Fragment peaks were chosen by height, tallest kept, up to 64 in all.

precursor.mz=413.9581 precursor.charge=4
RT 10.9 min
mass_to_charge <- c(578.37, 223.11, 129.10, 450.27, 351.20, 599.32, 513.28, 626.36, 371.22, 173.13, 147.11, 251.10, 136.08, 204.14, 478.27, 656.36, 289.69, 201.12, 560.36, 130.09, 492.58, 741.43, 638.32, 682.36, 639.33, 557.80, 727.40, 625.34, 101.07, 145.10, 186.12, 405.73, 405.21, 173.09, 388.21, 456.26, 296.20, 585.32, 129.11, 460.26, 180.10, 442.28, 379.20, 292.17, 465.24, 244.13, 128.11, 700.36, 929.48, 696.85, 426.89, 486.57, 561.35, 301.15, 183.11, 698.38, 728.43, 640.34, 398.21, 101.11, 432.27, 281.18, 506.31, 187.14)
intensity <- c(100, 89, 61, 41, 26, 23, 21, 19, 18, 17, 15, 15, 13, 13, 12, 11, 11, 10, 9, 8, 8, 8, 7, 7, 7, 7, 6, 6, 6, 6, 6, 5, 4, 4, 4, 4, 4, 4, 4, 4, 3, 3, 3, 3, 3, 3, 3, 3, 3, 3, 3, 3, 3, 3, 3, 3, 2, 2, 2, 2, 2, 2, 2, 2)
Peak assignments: imm(Q) (101.07) | imm(K) (101.11) | y1-H2O (129.10) | y1-NH3 (130.09) | imm(Y) (136.08) | y1 (147.11) | y2-NH3 (201.12) | y7²⁺ (465.24) | y9²⁺ (557.80) | y5 (638.32) | y10²⁺ (639.33) | y11²⁺ (696.85) | y7 (929.48)
Best hit: LM[+15.9949]DYGKYKYEQAK
ID confidence: fairly confident, 90%
Could also be: none close
Molecular formula: C75H113N17O23S | Calculated monoisotopic mass: 1651.7916 Da | Intensity explained: 20% | Bonds covered: 6 of 12 | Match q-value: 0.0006 | From protein: Translation initiation factor IF-3 (infC, A0A8S0XAJ7) | Protein's organism: Acididesulfobacillus acetoxydans | Precursor neutral mass: 1651.803 Da | Stretches of unproven order: L1-M2, G5-K6, Y7-K8, Y9-A12
Probable second peptide in the scan: SYKVFGK [z=2] - y2 (204.14) | b2 (251.10) | y3 (351.20) | b3 (379.20) | y4 (450.27) | b4 (478.27) | y5 (578.37) | b5 (625.34) | b6 (682.36) | y6 (741.43)

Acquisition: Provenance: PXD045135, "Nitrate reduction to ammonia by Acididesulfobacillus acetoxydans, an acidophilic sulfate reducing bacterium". Sample origin: Acididesulfobacillus acetoxydans. Protease used: trypsin. Tandem mass spectra were obtained on Orbitrap Exploris 480 by means of HCD fragmentation.